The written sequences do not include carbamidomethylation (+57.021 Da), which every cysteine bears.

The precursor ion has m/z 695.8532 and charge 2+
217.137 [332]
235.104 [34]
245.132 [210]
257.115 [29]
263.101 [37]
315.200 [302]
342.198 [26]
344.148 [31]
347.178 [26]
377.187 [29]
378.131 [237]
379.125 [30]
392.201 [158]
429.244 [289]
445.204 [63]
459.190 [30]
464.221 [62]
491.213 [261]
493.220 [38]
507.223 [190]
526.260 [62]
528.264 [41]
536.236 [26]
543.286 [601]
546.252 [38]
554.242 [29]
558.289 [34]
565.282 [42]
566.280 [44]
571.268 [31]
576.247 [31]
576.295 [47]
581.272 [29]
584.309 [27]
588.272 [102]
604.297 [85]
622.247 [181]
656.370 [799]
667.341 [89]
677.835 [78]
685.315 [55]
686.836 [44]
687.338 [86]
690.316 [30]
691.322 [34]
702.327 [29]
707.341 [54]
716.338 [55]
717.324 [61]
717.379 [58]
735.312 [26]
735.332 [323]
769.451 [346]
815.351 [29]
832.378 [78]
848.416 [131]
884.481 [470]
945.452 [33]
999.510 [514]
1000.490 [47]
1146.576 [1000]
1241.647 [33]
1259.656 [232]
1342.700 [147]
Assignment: MLFDDLLNNPAK
Est. probability: 99%
Close rivals: none found
Elemental formula: C62H99N15O19S
Calculated monoisotopic mass: 1389.6962 Da
Mass error: -3.2 ppm
Explained intensity: 77%
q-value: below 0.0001
Precursor neutral mass: 1389.692 Da
Order not shown by the fragments: P10-K12
Annotation:
mz,ion
217.137,a2
245.132,b2
263.101,int(FD)
315.200,y3
342.198,int(DLL)
392.201,b3
429.244,y4
491.213,int(LFDD)
507.223,b4
526.260,y5-NH3
543.286,y5
565.282,y10-NH3²⁺
622.247,b5
656.370,y6
687.338,precursor-NH3²⁺
707.341,a6
717.324,b6-H2O
735.332,b6
769.451,y7
848.416,b7
884.481,y8
999.510,y9
1146.576,y10
1241.647,y11-H2O
1259.656,y11

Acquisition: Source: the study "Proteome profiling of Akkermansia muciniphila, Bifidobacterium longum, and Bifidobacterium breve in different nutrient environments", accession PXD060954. Species of origin: Akkermansia muciniphila ATCC BAA-835. Cell pellets lysed in 8 M urea, reduced, FASP alkylation and trypsin digestion, C18 ZipTip desalting; nanoElute C18 (25 cm Aurora) separation on a timsTOF Pro in positive DDA-PASEF mode; spectral counting (NSAF) quantification. Experimental condition: strain: ATCC BAA-835; treatment: monoculture; medium: BHI base medium; material: cell pellet; time: 24 h. The digest was prepared with trypsin. The measurements were made on timsTOF Pro.